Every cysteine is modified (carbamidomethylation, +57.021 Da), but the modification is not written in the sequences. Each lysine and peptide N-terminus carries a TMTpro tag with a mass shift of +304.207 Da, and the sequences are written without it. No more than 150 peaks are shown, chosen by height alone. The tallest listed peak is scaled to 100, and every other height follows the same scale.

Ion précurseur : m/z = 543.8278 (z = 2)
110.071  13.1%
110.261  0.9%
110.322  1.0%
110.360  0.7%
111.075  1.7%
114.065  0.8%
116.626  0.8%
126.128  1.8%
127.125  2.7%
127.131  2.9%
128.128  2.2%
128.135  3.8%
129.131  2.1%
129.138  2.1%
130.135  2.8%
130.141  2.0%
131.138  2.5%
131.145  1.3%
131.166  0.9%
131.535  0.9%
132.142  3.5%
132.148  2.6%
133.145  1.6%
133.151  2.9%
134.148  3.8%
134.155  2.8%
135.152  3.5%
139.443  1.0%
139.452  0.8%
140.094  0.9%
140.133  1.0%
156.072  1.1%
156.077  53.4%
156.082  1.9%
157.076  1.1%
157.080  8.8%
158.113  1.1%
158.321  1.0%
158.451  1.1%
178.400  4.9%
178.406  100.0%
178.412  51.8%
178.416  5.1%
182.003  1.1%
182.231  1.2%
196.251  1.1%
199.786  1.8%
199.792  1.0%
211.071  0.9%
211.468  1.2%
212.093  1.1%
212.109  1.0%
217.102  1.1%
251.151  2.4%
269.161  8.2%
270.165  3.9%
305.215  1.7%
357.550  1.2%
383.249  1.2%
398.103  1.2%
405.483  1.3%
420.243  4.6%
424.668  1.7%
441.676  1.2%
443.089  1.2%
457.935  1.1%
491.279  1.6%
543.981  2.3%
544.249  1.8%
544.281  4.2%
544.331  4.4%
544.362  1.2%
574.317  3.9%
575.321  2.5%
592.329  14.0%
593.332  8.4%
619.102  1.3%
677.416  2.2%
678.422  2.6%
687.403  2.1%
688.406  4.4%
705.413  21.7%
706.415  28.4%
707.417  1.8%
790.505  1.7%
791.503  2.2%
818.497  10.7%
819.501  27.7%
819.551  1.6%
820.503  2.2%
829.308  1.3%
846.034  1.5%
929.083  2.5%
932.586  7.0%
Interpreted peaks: 156.08 [y1 +H]; 269.16 [y2 +I]; 420.24 [b1 +D]; 491.28 [b2 +A]; 592.33 [b3 +T]; 705.41 [b4 +L]; 818.50 [b5 +L]; 251.15 [y2-H2O]; 574.32 [b3-H2O]; 687.40 [b4-H2O]; 677.42 [a4]; 790.51 [a5]; 110.07 [imm(H)]; 305.22 [whole tag]; 126.13 [reporter]; 127.13 [reporter]; 127.13 [reporter]; 128.13 [reporter]; 128.14 [reporter]; 129.13 [reporter]; 129.14 [reporter]; 130.14 [reporter]; 130.14 [reporter]; 131.14 [reporter]; 131.15 [reporter]; 132.14 [reporter]; 132.15 [reporter]; 133.15 [reporter]; 133.15 [reporter]; 134.15 [reporter]; 134.16 [reporter]; 135.15 [reporter]; 157.08 [y1 iso1]; 575.32 [b3-H2O iso1]; 593.33 [b3 iso1]
Putative peptide: DATLLIH
Match confidence: 99%
Chemical formula: C43[13C]7H84N10[15N]2O14; Calculated mass: 1085.6405 Da; Error: +0.5 ppm; Explained intensity: 41%; Bonds covered: 6 of 6; Residues whose order the peaks leave open: none

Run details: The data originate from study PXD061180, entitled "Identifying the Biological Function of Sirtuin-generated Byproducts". Organism: Homo sapiens. Recorded for this sample: strain: HCT116; material: cell lysate; extract: soluble fraction after 48-58 °C heat gradient; multiplexed treatments: water control, O-acetyl-ADP-ribose, ADP-ribose, nicotinamide, NAD, AMP (1 mM each). Peptides were produced with trypsin as the protease. Which instrument and fragmentation? Orbitrap Fusion Lumos and HCD.